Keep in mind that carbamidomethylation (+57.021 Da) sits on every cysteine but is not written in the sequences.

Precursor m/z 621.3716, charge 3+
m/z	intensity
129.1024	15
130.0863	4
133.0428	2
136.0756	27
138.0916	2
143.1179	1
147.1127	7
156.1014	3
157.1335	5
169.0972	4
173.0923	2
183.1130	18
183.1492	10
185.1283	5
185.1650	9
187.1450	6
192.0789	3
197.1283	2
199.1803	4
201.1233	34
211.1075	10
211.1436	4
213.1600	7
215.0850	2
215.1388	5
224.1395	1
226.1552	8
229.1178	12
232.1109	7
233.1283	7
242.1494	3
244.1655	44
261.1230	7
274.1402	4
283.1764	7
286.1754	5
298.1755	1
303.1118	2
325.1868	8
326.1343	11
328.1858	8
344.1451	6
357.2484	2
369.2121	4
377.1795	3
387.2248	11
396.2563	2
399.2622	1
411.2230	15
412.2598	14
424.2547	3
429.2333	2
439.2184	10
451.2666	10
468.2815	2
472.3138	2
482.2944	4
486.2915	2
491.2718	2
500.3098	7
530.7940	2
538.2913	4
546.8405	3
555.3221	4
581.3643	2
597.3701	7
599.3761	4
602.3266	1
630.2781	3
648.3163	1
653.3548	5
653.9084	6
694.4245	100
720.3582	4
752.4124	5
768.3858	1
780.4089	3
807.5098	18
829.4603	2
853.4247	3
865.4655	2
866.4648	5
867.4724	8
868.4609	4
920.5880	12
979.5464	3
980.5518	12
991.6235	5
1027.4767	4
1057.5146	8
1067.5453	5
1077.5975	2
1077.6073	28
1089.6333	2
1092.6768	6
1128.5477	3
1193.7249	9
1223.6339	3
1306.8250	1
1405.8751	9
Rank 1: EVDIVITTALIPGKPAPK
Posterior probability: 99%
Modified residues: none; Calculated mass: 1861.0925 Da; Measured neutral mass: 1861.093 Da; Residues whose order the peaks leave open: E1-V2, G13-K14, P15-A16
Assigned peaks:
- y1-H2O, 129.1024
- y1-NH3, 130.0863
- y1, 147.1127
- int. AL-CO, 157.1335
- int. PA, 169.0972
- int. TA, 173.0923
- int. IP-CO, 183.1492
- int. AL, 185.1283
- int. IV-CO, 185.1650
- int. IT-CO, 187.1450
- int. IT-H2O, 197.1283
- a2, 201.1233
- b2-H2O, 211.1075
- int. IP, 211.1436
- int. IV, 213.1600
- int. IT, 215.1388
- y2-H2O, 226.1552
- b2, 229.1178
- y2, 244.1655
- int. TTA, 274.1402
- int. PGK, 283.1764
- int. TAL, 286.1754
- y3-NH3, 298.1755
- b3-H2O, 326.1343
- int. VDI, 328.1858
- b3, 344.1451
- int. ITTA, 387.2248
- int. TALI, 399.2622
- y4, 412.2598
- b4-H2O, 439.2184
- int. PGKPA, 451.2666
- b5-H2O, 538.2913
- y11++, 546.8405
- y6, 597.3701
- y13++, 653.9084
- y7, 694.4245
- b7-H2O, 752.4124
- y8, 807.5098
- y9, 920.5880
- y10, 991.6235
- y11, 1092.6768
- y12, 1193.7249
- y14, 1405.8751

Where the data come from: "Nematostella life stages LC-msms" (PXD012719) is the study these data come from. Sample origin: Nematostella vectensis. Peptides were produced with trypsin as the protease. Measured on Q Exactive. Note that fragments of known charge are reported as if singly charged.